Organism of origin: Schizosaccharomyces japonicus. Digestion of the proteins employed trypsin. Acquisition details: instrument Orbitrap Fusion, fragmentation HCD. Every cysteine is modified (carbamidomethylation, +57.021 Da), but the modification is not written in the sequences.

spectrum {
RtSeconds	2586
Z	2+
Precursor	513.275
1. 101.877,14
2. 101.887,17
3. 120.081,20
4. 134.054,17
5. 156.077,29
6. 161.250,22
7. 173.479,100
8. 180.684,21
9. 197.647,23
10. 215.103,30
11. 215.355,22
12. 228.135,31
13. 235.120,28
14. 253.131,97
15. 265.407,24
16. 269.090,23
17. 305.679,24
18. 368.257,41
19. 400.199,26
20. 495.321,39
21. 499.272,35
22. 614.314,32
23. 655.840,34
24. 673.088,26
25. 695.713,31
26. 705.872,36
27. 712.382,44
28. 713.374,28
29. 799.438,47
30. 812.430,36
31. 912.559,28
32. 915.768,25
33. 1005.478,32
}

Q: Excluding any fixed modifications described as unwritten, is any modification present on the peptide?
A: Modifications to report: none.

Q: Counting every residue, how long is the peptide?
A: It contains 9 residues.

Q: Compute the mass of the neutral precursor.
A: Evaluating 2 × (m/z − 1.00728) gives 1024.535 Da.

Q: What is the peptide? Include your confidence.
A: VDVVNVFPH (confident)

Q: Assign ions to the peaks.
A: 120.081 imm F, 156.077 y1, 215.103 b2, 235.120 y2-H2O, 253.131 y2, 400.199 y3, 499.272 y4, 712.382 y6

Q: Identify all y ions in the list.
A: y1, y2, y3, y4 and y6.

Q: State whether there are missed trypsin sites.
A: Count: 0.